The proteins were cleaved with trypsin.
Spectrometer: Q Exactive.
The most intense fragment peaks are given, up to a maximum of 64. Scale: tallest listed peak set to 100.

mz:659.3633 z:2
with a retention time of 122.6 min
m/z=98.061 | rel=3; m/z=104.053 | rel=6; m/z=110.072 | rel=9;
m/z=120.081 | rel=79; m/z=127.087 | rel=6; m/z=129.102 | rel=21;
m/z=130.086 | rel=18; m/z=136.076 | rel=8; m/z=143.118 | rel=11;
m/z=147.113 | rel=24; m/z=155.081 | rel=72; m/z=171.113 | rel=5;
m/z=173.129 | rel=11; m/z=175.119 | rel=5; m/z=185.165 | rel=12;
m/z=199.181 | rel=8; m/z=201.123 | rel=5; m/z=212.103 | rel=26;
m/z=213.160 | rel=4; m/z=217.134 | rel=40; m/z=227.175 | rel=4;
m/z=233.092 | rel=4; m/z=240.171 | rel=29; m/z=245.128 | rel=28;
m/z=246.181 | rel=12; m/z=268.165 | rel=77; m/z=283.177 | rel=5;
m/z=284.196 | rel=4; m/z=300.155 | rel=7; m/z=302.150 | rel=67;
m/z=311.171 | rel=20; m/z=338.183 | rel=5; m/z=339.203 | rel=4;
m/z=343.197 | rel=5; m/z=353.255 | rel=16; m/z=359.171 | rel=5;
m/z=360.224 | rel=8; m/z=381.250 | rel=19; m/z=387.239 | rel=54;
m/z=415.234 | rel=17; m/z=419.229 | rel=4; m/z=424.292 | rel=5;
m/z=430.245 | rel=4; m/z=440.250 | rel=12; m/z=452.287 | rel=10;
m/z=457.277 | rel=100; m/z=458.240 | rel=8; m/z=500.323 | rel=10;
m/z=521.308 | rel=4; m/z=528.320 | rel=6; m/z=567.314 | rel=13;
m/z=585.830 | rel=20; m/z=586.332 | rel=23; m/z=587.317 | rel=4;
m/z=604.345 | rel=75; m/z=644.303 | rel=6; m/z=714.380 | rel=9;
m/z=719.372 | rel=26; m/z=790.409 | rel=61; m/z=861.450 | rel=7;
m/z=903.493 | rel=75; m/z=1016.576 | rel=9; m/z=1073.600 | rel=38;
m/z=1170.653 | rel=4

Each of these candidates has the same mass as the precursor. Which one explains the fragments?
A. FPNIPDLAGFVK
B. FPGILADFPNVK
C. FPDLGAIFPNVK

Choice B (FPGILADFPNVK). Matching b and y ions: 8 for A, 18 for B and 11 for C.

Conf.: almost certain
What each peak is:
* 147.113 = y1
* 246.181 = y2
* 360.224 = y3
* 457.277 = y4
* 604.345 = y5
* 719.372 = y6
* 790.409 = y7
* 903.493 = y8
* 1016.576 = y9
* 1073.600 = y10
* 1170.653 = y11
* 585.830 = y11^2
* 245.128 = b2
* 302.150 = b3
* 415.234 = b4
* 528.320 = b5
* 714.380 = b7
* 861.450 = b8
* 129.102 = y1-18
* 130.086 = y1-17
* 343.197 = y3-17
* 440.250 = y4-17
* 587.317 = y5-17
* 217.134 = a2
* 387.239 = a4
* 500.323 = a5
* 127.087 = int. PG-28
* 143.118 = int. GI-28
* 155.081 = int. PG
* 171.113 = int. GI
* 199.181 = int. IL-28
* 212.103 = int. PN
* 227.175 = int. IL
* 268.165 = int. PGI
* 284.196 = int. GIL
* 300.155 = int. LAD
* 311.171 = int. PNV
* 359.171 = int. FPN
* 381.250 = int. PGIL
* 452.287 = int. PGILA
* 458.240 = int. FPNV
* 567.314 = int. PGILAD
* 120.081 = immonium F
* 586.332 = y11^2 M+1